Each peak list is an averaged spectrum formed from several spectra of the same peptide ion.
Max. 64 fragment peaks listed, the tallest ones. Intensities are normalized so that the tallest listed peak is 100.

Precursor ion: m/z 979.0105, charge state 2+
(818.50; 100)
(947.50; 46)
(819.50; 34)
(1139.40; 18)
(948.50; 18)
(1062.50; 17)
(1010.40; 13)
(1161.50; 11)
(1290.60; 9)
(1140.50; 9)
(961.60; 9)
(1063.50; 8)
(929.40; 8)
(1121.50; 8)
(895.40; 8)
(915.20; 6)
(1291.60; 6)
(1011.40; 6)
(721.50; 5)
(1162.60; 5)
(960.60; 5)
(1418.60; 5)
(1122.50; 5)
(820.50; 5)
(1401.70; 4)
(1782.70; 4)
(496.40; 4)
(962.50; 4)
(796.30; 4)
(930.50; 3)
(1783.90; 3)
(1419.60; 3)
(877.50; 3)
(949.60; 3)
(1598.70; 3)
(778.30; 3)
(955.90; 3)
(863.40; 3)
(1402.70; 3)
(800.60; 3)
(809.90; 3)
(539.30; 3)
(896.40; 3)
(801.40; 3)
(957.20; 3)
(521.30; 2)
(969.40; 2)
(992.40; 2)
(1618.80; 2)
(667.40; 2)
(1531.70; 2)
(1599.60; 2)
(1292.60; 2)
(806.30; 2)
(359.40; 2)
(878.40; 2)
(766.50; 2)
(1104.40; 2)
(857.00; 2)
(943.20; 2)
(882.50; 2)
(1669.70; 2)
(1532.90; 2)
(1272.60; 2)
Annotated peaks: y6 (721.50), y7 +P (818.50), y8 +E (947.50), y9 +D (1062.50), y10 +V (1161.50), y11 +E (1290.60), y12 +Q (1418.60), y13 +L (1531.70), y13(2+) (766.50), y14 +S (1618.80), y14(2+) (809.90), b6 (539.30), b7 +Q (667.40), b8 +E (796.30), b9 +V (895.40), b10 +D (1010.40), b11 +E (1139.40), b15 (1598.70), b16 +A (1669.70), b17 +L (1782.70), y8-H2O (929.40), y11-H2O (1272.60), y12-NH3 (1401.70), b6-H2O (521.30), b8-H2O (778.30), b9-H2O (877.50), b10-H2O (992.40), b11-H2O (1121.50), y7 iso1 (819.50), b9 iso1 (896.40), y8 iso1 (948.50), b10 iso1 (1011.40), y9 iso1 (1063.50), b11 iso1 (1140.50), y10 iso1 (1162.60), y11 iso1 (1291.60), y12-NH3 iso1 (1402.70), y12 iso1 (1419.60), b15 iso1 (1599.60)
Possible peptides:
  AGPLSLQEVDEPPQHALR 99%
Modifications: none
Theoretical neutral mass: 1956.0065 Da
Bonds covered: 12 of 17
Protein match: Phosphatidylethanolamine-binding protein 1 (Pebp1, P31044)
Position in protein: 9-26
Species: Rattus norvegicus

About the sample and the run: The sample was sourced from Rattus norvegicus. Ion dissociation was performed by CID. Fragment m/z values are accurate only to about 0.5.